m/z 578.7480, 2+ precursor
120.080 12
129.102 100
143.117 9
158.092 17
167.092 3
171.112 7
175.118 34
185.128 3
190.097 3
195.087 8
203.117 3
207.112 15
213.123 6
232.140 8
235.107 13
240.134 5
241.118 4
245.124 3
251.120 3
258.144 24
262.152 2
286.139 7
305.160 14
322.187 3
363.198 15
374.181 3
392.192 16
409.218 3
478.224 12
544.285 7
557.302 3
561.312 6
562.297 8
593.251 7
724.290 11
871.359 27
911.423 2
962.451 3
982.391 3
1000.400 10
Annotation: 120.080 is imm F, 129.102 is a1, 158.092 is y1-NH3, 175.118 is y1, 245.124 is y2-NH3, 258.144 is a2, 262.152 is y2, 286.139 is b2, 363.198 is y3, 478.224 is y4, 593.251 is y5, 724.290 is y6, 871.359 is y7, 1000.400 is y8
Possible sequences:
  [Carbamidomethyl]-VEFMDDTSR, probability 90%
Explained intensity: 64% | Backbone bonds with an ion: 8 of 8 | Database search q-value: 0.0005 | Protein's organism: Homo sapiens | Order not shown by the fragments: none

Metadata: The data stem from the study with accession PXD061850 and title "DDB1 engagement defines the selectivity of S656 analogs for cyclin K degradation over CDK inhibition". Taxon: Homo sapiens. Sample details: strain: OCI-AML5; material: cells. The digestion used trypsin. Instrument: Q Exactive HF, HCD.